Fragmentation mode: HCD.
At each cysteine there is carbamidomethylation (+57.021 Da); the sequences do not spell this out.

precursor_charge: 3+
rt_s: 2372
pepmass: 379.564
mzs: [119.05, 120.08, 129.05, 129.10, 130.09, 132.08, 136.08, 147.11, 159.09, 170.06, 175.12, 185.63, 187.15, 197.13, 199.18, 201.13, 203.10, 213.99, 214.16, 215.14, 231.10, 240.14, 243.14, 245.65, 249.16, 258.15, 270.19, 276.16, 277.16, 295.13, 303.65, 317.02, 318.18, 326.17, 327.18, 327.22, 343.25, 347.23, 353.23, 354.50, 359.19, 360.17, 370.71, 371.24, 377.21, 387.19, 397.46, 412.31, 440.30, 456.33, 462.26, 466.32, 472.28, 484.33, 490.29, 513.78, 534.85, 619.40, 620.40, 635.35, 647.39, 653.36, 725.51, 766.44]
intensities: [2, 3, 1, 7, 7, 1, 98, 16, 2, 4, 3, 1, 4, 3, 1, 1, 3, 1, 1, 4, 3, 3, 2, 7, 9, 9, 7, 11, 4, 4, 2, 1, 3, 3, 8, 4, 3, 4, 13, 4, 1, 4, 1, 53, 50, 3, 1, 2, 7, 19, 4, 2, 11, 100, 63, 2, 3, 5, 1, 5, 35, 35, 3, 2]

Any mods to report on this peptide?
Negative.

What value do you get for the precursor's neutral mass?
1135.670 Da, calculated as (m/z − 1.00728) × 3.

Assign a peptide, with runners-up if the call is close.
RITLYLTEK (0.99)

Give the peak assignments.
129.10 = y1-H2O | 130.09 = y1-NH3 | 136.08 = imm Y | 147.11 = y1 | 187.15 = IT-CO internal | 197.13 = IT-H2O internal | 203.10 = TE-CO internal | 215.14 = IT internal | 231.10 = TE internal | 245.65 = y4++ | 249.16 = LY-CO internal | 258.15 = y2-H2O | 270.19 = b2 | 276.16 = y2 | 277.16 = LY internal | 318.18 = y5-H2O++ | 327.18 = y5++ | 343.25 = a3 | 353.23 = b3-H2O | 359.19 = y3-H2O | 371.24 = b3 | 377.21 = y3 | 456.33 = a4 | 466.32 = b4-H2O | 472.28 = y4-H2O | 484.33 = b4 | 490.29 = y4 | 619.40 = a5 | 635.35 = y5-H2O | 647.39 = b5 | 653.36 = y5 | 766.44 = y6

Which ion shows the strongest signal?
m/z 484.33 corresponds to b4, i.e. the first 4 residues (RITL), charge 1+.

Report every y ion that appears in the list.
y1, y2, y3, y4, y5 and y6.